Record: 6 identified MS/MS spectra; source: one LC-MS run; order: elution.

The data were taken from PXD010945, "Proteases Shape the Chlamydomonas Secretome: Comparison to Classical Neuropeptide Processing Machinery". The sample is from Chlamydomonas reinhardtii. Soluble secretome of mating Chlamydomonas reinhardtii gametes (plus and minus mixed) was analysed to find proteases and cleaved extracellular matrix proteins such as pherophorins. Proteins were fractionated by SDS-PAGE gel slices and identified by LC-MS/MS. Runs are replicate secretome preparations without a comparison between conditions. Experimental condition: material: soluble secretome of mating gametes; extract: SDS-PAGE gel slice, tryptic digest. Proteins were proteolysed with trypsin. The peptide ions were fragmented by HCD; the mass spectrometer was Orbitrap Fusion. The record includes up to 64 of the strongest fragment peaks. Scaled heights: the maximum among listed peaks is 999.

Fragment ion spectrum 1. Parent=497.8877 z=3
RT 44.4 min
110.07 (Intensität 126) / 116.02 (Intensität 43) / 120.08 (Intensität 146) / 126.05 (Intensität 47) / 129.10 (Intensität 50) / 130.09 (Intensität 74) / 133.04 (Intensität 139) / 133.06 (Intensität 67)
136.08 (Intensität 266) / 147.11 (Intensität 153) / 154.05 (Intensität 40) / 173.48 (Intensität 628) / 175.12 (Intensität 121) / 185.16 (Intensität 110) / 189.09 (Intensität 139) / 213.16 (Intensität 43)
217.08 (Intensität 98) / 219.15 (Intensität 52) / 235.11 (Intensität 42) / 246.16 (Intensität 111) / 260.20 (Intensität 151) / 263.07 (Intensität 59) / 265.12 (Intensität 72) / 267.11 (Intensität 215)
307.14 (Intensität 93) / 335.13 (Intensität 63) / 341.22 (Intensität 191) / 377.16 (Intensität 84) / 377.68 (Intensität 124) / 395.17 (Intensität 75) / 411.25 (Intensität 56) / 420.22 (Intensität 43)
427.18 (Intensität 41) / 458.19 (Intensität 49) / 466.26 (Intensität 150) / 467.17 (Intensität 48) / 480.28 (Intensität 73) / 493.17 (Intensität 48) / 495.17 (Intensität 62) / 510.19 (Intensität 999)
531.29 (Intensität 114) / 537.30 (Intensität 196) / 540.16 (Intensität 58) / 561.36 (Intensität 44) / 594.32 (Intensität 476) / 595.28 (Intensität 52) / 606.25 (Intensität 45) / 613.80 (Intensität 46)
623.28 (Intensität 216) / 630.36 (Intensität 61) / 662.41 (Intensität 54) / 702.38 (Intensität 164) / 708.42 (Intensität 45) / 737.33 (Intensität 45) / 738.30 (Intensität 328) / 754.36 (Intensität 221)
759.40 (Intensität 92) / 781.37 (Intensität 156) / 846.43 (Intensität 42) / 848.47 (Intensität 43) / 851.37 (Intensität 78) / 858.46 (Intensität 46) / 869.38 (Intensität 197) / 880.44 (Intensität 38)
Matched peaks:
- y1, 147.11
- y2, 260.20
- y4, 480.28
- y5, 537.30
- y6, 594.32
- y7, 754.36
- y7^2, 377.68
- y8, 869.38
- b2, 267.11
- b3, 395.17
- b4, 510.19
- b5, 623.28
- b6, 738.30
- y1-H2O, 129.10
- y1-NH3, 130.09
- y7-NH3, 737.33
- y8-H2O, 851.37
- b3-H2O, 377.16
- b4-NH3, 493.17
- b5-NH3, 606.25
- a5, 595.28
- int(GGGY), 335.13
- imm. H, 110.07
- imm. C(cam), 133.04
- imm. Y, 136.08
Top candidate: HEQDLDC[Carbamidomethyl]GGGYIK (99%)
Mods: carbamidomethylation on C7; Molecular formula: C62H94N18O23S; Theoretical neutral mass: 1490.6460 Da; Cleavages seen: 10 of 12; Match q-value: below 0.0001; From protein: Calreticulin (Q9STD3); Residues the ladder does not order: H1-E2, G10-Y11

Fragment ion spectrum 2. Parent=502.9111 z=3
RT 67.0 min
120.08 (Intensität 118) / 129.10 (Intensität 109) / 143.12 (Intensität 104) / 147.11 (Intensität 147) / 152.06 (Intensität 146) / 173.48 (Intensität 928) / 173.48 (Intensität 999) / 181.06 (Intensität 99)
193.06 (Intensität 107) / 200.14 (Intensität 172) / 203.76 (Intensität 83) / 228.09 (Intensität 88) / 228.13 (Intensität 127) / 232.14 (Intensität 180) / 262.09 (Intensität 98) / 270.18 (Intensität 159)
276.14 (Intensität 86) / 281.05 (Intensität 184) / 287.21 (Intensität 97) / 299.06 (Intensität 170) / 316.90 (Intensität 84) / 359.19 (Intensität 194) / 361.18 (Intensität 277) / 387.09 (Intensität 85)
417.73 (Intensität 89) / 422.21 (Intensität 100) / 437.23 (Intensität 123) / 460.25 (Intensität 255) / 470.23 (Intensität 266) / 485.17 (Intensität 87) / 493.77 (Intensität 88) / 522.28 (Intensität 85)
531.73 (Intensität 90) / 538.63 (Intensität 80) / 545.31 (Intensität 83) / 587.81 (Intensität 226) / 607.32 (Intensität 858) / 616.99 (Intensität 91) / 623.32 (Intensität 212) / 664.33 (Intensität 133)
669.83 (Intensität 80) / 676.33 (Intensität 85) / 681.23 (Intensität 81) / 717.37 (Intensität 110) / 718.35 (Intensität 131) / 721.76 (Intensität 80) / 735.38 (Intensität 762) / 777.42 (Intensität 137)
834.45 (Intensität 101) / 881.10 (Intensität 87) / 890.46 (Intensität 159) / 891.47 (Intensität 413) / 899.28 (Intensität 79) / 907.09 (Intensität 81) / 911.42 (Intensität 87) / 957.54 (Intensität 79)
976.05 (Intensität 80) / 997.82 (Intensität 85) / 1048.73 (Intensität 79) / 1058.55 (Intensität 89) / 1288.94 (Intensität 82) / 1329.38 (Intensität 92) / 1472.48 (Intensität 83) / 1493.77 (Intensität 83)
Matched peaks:
- y1, 147.11
- y7^2, 437.23
- y8^2, 493.77
- y9^2, 522.28
- y10^2, 587.81
- y11^2, 623.32
- b2, 262.09
- y1-H2O, 129.10
- imm. F, 120.08
Top candidate: NM[Oxidation]AMGIHFQNLSK (90%)
Mods: oxidation on M2; Molecular formula: C64H103N19O19S2; Theoretical neutral mass: 1505.7119 Da; Cleavages seen: 6 of 12; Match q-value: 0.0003; From protein: DNA sliding clamp PCNA (CHLRE_12g515850v5, A8JHX0); Residues the ladder does not order: N1-M2, H7-S12

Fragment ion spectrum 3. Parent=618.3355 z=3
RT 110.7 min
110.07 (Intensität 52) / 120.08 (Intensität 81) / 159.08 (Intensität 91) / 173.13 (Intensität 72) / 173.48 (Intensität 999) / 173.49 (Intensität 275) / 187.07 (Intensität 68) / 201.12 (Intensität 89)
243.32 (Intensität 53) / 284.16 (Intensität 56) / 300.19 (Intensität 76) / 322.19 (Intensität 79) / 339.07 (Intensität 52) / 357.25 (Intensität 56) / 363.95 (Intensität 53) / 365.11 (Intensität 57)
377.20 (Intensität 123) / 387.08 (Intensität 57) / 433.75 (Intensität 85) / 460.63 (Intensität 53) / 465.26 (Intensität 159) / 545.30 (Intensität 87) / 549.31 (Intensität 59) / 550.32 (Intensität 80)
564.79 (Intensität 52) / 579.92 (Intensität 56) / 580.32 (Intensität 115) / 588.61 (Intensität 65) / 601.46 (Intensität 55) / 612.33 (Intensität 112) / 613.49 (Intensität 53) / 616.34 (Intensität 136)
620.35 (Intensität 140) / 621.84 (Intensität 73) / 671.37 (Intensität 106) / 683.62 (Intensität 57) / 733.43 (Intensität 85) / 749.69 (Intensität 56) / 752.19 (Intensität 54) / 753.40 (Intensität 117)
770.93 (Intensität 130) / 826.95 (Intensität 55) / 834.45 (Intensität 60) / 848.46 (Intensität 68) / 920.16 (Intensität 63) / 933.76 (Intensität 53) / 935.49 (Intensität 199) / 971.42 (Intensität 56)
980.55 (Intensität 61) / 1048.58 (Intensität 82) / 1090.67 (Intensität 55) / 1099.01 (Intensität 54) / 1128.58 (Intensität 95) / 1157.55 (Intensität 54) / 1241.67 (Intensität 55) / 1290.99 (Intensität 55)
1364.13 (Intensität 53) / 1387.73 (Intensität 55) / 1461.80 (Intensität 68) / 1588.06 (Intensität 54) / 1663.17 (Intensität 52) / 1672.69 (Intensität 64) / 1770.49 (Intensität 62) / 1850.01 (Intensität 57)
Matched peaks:
- y4, 545.30
- y5, 616.34
- y6, 753.40
- y6^2, 377.20
- y7^2, 433.75
- y9, 1128.58
- y9^2, 564.79
- y10, 1241.67
- y13^2, 770.93
- y15^3, 580.32
- b7, 612.33
- int(SLV), 300.19
- int(IHA), 322.19
- imm. H, 110.07
- imm. F, 120.08
Top candidate: GGPTSLVIFDIHALQER (90%)
Mods: none; Molecular formula: C83H133N23O25; Theoretical neutral mass: 1851.9843 Da; Cleavages seen: 8 of 16; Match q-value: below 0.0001; From protein: ribose-phosphate diphosphokinase (CHLRE_09g394550v5, A0A2K3DD97); Residues the ladder does not order: P3-T4, S5-V7, F9-D10, L14-R17

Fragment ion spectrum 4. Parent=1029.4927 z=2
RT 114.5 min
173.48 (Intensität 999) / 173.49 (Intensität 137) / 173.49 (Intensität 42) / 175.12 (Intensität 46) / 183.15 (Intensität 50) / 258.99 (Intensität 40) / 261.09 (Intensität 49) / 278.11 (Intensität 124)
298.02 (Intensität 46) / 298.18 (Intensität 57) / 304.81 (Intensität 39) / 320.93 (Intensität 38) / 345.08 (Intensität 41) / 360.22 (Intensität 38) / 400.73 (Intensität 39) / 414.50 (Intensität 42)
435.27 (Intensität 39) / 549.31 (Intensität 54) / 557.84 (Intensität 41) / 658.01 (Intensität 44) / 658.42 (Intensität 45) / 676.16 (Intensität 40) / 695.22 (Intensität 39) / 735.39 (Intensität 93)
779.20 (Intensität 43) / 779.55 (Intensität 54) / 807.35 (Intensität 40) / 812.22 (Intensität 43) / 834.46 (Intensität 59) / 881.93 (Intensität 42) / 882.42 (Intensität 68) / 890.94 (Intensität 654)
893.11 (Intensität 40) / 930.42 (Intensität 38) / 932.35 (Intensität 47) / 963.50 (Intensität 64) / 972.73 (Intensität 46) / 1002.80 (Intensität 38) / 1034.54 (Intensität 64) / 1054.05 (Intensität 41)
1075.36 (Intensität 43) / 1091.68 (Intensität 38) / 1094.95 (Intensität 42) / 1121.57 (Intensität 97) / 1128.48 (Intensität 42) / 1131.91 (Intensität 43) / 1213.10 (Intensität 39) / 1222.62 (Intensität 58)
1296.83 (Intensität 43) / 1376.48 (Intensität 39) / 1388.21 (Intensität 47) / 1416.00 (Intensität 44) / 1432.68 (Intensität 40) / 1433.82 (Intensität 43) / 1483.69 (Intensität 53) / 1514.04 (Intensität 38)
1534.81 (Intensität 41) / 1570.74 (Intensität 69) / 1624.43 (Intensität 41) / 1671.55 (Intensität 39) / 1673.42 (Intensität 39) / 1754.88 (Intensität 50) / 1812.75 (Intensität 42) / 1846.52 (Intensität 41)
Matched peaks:
- y1, 175.12
- y3, 435.27
- y4, 549.31
- y5, 735.39
- y6, 834.46
- y7, 963.50
- y8, 1034.54
- y9, 1121.57
- y10, 1222.62
- y12, 1483.69
- y13, 1570.74
- y15^2, 890.94
- b2, 278.11
- y15-H2O^2, 881.93
- y15-NH3^2, 882.42
- b2-NH3, 261.09
- int(PLS), 298.18
Top candidate: YNPLSNM[Oxidation]TSAEVWNFLR (99%)
Mods: oxidation on M7; Molecular formula: C92H136N24O28S; Theoretical neutral mass: 2056.9677 Da; Cleavages seen: 12 of 16; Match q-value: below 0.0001; Residues the ladder does not order: Y1-N2, P3-L4, N6-M7, F15-L16

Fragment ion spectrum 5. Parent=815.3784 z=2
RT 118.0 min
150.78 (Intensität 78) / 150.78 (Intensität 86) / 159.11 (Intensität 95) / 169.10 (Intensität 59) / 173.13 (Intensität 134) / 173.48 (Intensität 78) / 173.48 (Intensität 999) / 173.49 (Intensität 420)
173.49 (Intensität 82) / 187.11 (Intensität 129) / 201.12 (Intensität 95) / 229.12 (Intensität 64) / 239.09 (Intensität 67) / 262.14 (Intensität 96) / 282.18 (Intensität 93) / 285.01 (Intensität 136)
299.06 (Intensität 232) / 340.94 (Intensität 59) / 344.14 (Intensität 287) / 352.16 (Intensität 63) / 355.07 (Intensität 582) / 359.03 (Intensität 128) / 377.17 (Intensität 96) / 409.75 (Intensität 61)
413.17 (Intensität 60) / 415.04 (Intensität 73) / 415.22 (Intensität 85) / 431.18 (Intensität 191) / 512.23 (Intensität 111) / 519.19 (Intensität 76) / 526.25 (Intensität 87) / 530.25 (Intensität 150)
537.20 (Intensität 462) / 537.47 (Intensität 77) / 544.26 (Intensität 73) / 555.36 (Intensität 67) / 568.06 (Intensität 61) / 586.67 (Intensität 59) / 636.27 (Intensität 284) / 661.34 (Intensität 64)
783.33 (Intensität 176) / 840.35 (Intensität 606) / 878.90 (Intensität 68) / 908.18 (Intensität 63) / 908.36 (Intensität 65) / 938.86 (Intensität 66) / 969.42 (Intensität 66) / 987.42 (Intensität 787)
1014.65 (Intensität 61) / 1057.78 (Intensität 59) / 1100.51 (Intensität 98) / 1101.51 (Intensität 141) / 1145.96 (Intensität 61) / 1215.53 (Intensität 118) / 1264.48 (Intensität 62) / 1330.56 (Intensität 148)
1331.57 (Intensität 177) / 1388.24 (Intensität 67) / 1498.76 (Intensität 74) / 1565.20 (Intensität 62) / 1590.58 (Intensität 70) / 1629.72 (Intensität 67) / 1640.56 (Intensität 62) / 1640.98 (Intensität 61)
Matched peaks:
- y2, 262.14
- y3, 377.17
- y4, 537.20
- y5, 636.27
- y6, 783.33
- y7, 840.35
- y8, 987.42
- y9, 1100.51
- y10, 1215.53
- y11, 1330.56
- b2, 187.11
- b4, 415.22
- b5, 530.25
- y4-H2O, 519.19
- y8-H2O, 969.42
- b2-H2O, 169.10
- b3-H2O, 282.18
- b5-H2O, 512.23
- a2, 159.11
- int(IDD), 344.14
- int(FGF), 352.16
- int(SIDD), 431.18
- y11 isotope, 1331.57
Top candidate: VSIDDIFGFVC[Carbamidomethyl]DDK (99%)
Mods: carbamidomethylation on C11; Molecular formula: C72H108N16O25S; Theoretical neutral mass: 1628.7392 Da; Cleavages seen: 11 of 13; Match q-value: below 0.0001; From protein: Uncharacterized protein (CHLRE_14g623000v5, A0A2K3CY49); Residues the ladder does not order: V1-S2, D13-K14

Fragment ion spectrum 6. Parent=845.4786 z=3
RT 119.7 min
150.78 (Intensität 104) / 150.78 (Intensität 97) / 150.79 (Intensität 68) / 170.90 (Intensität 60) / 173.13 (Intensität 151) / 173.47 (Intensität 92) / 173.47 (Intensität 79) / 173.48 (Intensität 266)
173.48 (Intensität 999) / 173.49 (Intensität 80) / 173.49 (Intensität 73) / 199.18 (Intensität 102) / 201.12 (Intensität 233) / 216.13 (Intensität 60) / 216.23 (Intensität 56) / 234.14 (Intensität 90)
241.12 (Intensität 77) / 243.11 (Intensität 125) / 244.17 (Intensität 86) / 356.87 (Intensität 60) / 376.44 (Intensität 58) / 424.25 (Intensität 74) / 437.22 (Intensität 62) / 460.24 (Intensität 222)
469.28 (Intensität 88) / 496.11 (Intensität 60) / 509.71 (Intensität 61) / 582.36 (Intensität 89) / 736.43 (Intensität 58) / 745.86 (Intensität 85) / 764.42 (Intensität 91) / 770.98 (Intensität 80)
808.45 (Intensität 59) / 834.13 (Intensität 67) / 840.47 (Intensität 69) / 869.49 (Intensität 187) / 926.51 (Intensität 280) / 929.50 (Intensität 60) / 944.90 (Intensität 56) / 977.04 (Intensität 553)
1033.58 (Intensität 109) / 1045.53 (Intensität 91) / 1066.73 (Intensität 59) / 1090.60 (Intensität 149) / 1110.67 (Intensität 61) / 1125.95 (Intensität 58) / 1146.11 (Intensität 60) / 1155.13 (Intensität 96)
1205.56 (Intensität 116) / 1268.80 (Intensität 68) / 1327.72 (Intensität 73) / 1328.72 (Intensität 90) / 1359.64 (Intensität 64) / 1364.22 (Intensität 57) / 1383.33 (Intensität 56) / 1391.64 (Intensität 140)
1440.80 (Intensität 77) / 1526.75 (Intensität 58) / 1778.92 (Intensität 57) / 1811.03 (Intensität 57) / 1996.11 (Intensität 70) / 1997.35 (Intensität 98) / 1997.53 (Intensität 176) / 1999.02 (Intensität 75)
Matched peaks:
- y2, 234.14
- y4, 460.24
- y8, 929.50
- y12, 1327.72
- y13, 1440.80
- y16^2, 869.49
- y18^2, 926.51
- y19^2, 977.04
- y20^2, 1033.58
- y21^2, 1090.60
- b4, 469.28
- b5, 582.36
- y2-H2O, 216.13
- y22-NH3^2, 1146.11
- a2, 199.18
- y12 isotope, 1328.72
Top candidate: ILQNITGGPSIIGLLDVVRDPESK (90%)
Mods: none; Molecular formula: C112H192N30O36; Theoretical neutral mass: 2533.4116 Da; Cleavages seen: 10 of 23; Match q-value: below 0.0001; From protein: non-specific serine/threonine protein kinase (CHLRE_14g619166v5, A0A2K3CXV1); Residues the ladder does not order: I1-Q3, P9-I11, G13-D16, V17-D20, P21-E22, S23-K24